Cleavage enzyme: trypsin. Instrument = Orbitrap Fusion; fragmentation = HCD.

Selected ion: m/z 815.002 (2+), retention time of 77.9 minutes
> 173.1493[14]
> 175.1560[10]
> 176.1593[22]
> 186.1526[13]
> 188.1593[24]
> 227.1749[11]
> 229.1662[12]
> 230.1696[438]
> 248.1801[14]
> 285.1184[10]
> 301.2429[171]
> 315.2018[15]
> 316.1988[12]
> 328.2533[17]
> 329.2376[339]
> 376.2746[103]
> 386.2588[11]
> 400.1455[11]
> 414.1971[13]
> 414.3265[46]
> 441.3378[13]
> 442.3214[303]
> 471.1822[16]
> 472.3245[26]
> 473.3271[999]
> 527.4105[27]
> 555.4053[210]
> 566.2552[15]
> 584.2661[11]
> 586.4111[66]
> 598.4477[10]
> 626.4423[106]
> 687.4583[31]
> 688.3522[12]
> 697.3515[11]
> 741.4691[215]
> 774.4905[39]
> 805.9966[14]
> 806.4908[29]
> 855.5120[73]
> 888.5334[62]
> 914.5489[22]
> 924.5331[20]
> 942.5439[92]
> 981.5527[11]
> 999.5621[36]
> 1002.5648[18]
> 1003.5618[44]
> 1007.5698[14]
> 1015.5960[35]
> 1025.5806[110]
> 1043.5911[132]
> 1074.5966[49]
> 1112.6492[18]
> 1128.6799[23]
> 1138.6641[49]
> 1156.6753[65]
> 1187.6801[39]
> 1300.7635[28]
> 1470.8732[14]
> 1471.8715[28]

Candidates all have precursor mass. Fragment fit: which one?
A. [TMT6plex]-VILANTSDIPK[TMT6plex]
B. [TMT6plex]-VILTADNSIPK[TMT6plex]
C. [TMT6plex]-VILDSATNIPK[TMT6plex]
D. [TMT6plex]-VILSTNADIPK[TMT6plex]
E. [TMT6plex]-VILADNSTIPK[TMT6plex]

[TMT6plex]-VILADNSTIPK[TMT6plex], candidate E. Ion types: b and y; matched: 13 for A, 11 for B, 11 for C, 11 for D and 19 for E.

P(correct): 0.99
Annotation: 227.1749 (IL internal) | 230.1696 (intact tag) | 301.2429 (a1) | 329.2376 (b1) | 376.2746 (y1) | 414.1971 (LADN internal) | 414.3265 (a2) | 442.3214 (b2) | 473.3271 (y2) | 527.4105 (a3) | 555.4053 (b3) | 586.4111 (y3) | 598.4477 (a4) | 626.4423 (b4) | 687.4583 (y4) | 741.4691 (b5) | 774.4905 (y5) | 805.9966 (prec-H2O++) | 806.4908 (prec-NH3++) | 855.5120 (b6) | 888.5334 (y6) | 914.5489 (a7) | 924.5331 (b7-H2O) | 942.5439 (b7) | 1003.5618 (y7) | 1015.5960 (a8) | 1025.5806 (b8-H2O) | 1043.5911 (b8) | 1074.5966 (y8) | 1128.6799 (a9) | 1138.6641 (b9-H2O) | 1156.6753 (b9) | 1187.6801 (y9) | 1300.7635 (y10)